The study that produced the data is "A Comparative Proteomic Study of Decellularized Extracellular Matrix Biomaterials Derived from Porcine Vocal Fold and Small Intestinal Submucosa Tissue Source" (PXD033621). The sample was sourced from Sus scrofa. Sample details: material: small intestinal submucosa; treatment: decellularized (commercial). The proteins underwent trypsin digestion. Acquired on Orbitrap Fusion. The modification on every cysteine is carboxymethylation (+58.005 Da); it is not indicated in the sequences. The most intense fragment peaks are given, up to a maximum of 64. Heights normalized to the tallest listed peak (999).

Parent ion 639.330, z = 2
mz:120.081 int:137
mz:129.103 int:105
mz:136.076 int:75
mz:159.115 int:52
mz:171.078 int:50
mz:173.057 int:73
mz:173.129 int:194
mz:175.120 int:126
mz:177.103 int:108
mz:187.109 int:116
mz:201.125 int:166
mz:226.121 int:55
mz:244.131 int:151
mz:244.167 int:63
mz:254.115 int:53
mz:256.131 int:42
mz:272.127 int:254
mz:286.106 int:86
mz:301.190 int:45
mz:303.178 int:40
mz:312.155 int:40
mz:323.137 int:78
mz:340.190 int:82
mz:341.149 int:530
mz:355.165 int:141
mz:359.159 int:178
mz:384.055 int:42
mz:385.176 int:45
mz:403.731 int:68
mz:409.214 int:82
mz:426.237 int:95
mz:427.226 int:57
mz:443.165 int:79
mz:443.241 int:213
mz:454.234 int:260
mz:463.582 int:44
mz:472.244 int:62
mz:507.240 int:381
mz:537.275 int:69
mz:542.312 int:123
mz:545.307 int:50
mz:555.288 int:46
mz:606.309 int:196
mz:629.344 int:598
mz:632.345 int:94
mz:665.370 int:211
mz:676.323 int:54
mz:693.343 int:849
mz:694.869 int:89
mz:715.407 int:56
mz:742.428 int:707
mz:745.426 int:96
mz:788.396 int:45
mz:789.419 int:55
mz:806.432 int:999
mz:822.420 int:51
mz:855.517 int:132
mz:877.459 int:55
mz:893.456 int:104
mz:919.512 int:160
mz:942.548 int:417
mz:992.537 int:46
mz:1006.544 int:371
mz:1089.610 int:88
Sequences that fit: {"DGVSIISVGM(ox)QR": "secure, 99%"}
Modified residues: oxidation on M10; Formula: C52H92N16O19S; Bond coverage: 9 of 11
Peak assignments: 175.120 is y1, 303.178 is y2, 507.240 is y4, 606.309 is y5, 693.343 is y6, 806.432 is y7, 919.512 is y8, 1006.544 is y9, 173.057 is b2, 272.127 is b3, 359.159 is b4, 472.244 is b5, 443.241 is y4-CH4SO, 542.312 is y5-CH4SO, 629.344 is y6-CH4SO, 742.428 is y7-CH4SO, 855.517 is y8-CH4SO, 942.548 is y9-CH4SO, 254.115 is b3-H2O, 341.149 is b4-H2O, 454.234 is b5-H2O, 244.131 is a3, 159.115 is internal VS-CO, 173.129 is internal SI-CO, 187.109 is internal VS, 201.125 is internal SI